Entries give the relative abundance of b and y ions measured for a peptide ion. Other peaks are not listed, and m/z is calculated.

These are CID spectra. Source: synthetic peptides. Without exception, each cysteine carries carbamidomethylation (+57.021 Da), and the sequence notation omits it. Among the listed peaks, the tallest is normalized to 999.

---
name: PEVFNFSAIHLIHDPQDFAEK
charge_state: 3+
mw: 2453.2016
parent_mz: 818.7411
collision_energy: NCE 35
ms2:
  276.1554: 20  # y(2)
  326.1711: 90  # b(3)
  347.1925: 20  # y(3)
  473.2395: 50  # b(4)
  494.2609: 130  # y(4)
  543.7462: 60  # y(9) 2+
  571.7851: 230  # b(10) 2+
  587.2824: 40  # b(5)
  600.2882: 30  # y(10) 2+
  609.2878: 30  # y(5)
  628.3271: 170  # b(11) 2+
  656.8303: 60  # y(11) 2+
  684.8691: 70  # b(12) 2+
  725.3597: 160  # y(12) 2+
  734.3508: 90  # b(6)
  737.3464: 40  # y(6)
  753.3986: 190  # b(13) 2+
  781.9017: 100  # y(13) 2+
  810.9121: 50  # b(14) 2+
  834.3992: 450  # y(7)
  859.4385: 20  # b(15) 2+
  860.9363: 330  # y(15) 2+
  892.4199: 40  # b(8)
  923.4678: 30  # b(16) 2+
  934.4705: 310  # y(16) 2+
  949.4261: 150  # y(8)
  980.9813: 230  # b(17) 2+
  991.4919: 440  # y(17) 2+
  1005.5040: 70  # b(9)
  1054.5154: 30  # b(18) 2+
  1065.0261: 899  # y(18) 2+
  1086.4851: 220  # y(9)
  1090.0339: 40  # b(19) 2+
  1114.5604: 999  # y(19) 2+
  1142.5629: 60  # b(10)
  1154.5553: 100  # b(20) 2+
  1179.0817: 180  # y(20) 2+
  1199.5691: 100  # y(10)
  1255.6470: 30  # b(11)
  1312.6532: 40  # y(11)
  1368.7311: 50  # b(12)
  1449.7122: 20  # y(12)

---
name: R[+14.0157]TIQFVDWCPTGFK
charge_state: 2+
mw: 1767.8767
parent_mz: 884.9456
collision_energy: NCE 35
ms2:
  294.1812: 30  # y(2)
  351.2027: 90  # y(3)
  385.2558: 10  # b(3)
  452.2504: 50  # y(4)
  513.3143: 60  # b(4)
  530.7823: 70  # b(8) 2+
  549.3031: 430  # y(5)
  555.2579: 20  # y(9) 2+
  610.7977: 30  # b(9) 2+
  659.3240: 10  # b(10) 2+
  660.3828: 40  # b(5)
  692.8214: 10  # y(11) 2+
  709.3338: 140  # y(6)
  738.3586: 50  # b(12) 2+
  749.3634: 70  # y(12) 2+
  759.4512: 140  # b(6)
  799.8872: 100  # y(13) 2+
  811.8928: 80  # b(13) 2+
  874.4781: 999  # b(7)
  895.4131: 559  # y(7)
  1010.4400: 110  # y(8)
  1060.5575: 190  # b(8)
  1109.5084: 40  # y(9)
  1220.5881: 569  # b(9)
  1256.5769: 40  # y(10)
  1317.6409: 10  # b(10)
  1384.6354: 10  # y(11)
  1418.6885: 110  # b(11)
  1475.7100: 50  # b(12)
  1497.7195: 20  # y(12)
  1598.7672: 20  # y(13)
  1622.7784: 80  # b(13)

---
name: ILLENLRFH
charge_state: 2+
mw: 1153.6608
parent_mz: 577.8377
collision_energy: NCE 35
ms2:
  227.1754: 208  # b(2)
  303.1452: 83  # y(2)
  340.2595: 83  # b(3)
  459.2463: 208  # y(3)
  464.7536: 999  # y(7) 2+
  469.3021: 83  # b(4)
  500.3029: 42  # b(8) 2+
  521.2957: 250  # y(8) 2+
  686.3733: 291  # y(5)
  815.4158: 375  # y(6)
  852.5302: 208  # b(7)
  928.4999: 458  # y(7)
  999.5986: 291  # b(8)

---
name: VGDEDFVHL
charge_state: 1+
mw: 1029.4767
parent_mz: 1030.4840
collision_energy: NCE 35
ms2:
  368.2292: 30  # y(3)
  401.1667: 20  # b(4)
  515.2977: 70  # y(4)
  516.1936: 60  # b(5)
  630.3246: 40  # y(5)
  663.2620: 120  # b(6)
  759.3672: 180  # y(6)
  762.3304: 230  # b(7)
  874.3941: 50  # y(7)
  899.3893: 999  # b(8)
  931.4156: 20  # y(8)

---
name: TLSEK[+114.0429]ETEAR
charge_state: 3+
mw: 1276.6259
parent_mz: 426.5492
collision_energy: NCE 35
ms2:
  188.1030: 20  # y(3) 2+
  215.1390: 130  # b(2)
  238.6268: 20  # y(4) 2+
  246.1561: 40  # y(2)
  375.1987: 40  # y(3)
  401.7007: 50  # b(6) 2+
  452.2245: 10  # b(7) 2+
  476.2463: 70  # y(4)
  488.7383: 20  # y(7) 2+
  532.2543: 999  # y(8) 2+
  588.7964: 30  # y(9) 2+
  605.2889: 30  # y(5)

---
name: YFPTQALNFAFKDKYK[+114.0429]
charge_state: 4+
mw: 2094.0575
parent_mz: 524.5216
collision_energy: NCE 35
ms2:
  311.1390: 130  # b(2)
  387.5415: 20  # y(8) 3+
  398.2216: 10  # y(5) 2+
  425.5558: 50  # y(9) 3+
  463.2505: 100  # y(10) 3+
  471.7558: 40  # y(6) 2+
  486.9295: 100  # y(11) 3+
  507.2744: 130  # y(7) 2+
  509.2395: 60  # b(4)
  580.8086: 90  # y(8) 2+
  595.6492: 999  # y(14) 3+
  637.2980: 519  # b(5)
  644.6720: 20  # y(15) 3+
  694.3721: 220  # y(10) 2+
  708.3351: 210  # b(6)
  729.8906: 380  # y(11) 2+
  793.9199: 20  # y(12) 2+
  821.4192: 10  # b(7)

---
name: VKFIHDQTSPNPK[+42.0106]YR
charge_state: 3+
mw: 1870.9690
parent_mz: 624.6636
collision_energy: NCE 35
ms2:
  228.1707: 40  # b(2)
  303.1739: 150  # y(4) 2+
  313.1947: 20  # b(5) 2+
  338.1823: 50  # y(2)
  360.1954: 30  # y(5) 2+
  370.7081: 20  # b(6) 2+
  375.2391: 20  # b(3)
  408.7218: 999  # y(6) 2+
  434.7374: 60  # b(7) 2+
  452.2378: 140  # y(7) 2+
  485.2613: 140  # b(8) 2+
  488.3231: 70  # b(4)
  502.7616: 30  # y(8) 2+
  508.2878: 70  # y(3)
  528.7773: 839  # b(9) 2+
  566.7909: 60  # y(9) 2+
  577.3036: 110  # b(10) 2+
  605.3406: 759  # y(4)
  634.3251: 80  # b(11) 2+
  682.8515: 10  # b(12) 2+
  692.8339: 200  # y(11) 2+
  719.3835: 90  # y(5)
  740.4090: 140  # b(6)
  749.3759: 70  # y(12) 2+
  767.9042: 60  # b(13) 2+
  816.4363: 919  # y(6)
  822.9101: 749  # y(13) 2+
  849.4359: 60  # b(14) 2+
  868.4676: 30  # b(7)
  886.9576: 60  # y(14) 2+
  903.4683: 140  # y(7)
  969.5153: 100  # b(8)
  1004.5160: 110  # y(8)
  1056.5472: 390  # b(9)
  1132.5746: 20  # y(9)
  1267.6429: 20  # b(11)

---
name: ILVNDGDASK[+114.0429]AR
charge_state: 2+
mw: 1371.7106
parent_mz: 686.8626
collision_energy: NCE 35
ms2:
  227.1754: 150  # b(2)
  246.1561: 90  # y(2)
  326.2438: 80  # b(3)
  381.1987: 10  # y(6) 2+
  440.2867: 50  # b(4)
  467.2229: 70  # y(8) 2+
  488.2939: 180  # y(3)
  524.2443: 230  # y(9) 2+
  555.3137: 170  # b(5)
  564.2882: 170  # b(10) 2+
  573.7785: 999  # y(10) 2+
  575.3260: 280  # y(4)
  599.8068: 110  # b(11) 2+
  612.3351: 90  # b(6)
  630.3206: 390  # y(11) 2+
  646.3631: 440  # y(5)
  727.3621: 130  # b(7)
  761.3900: 90  # y(6)
  798.3992: 50  # b(8)
  818.4115: 430  # y(7)
  885.4312: 50  # b(9)
  933.4385: 320  # y(8)
  1047.4813: 500  # y(9)
  1127.5691: 60  # b(10)
  1146.5498: 170  # y(10)
  1198.6062: 60  # b(11)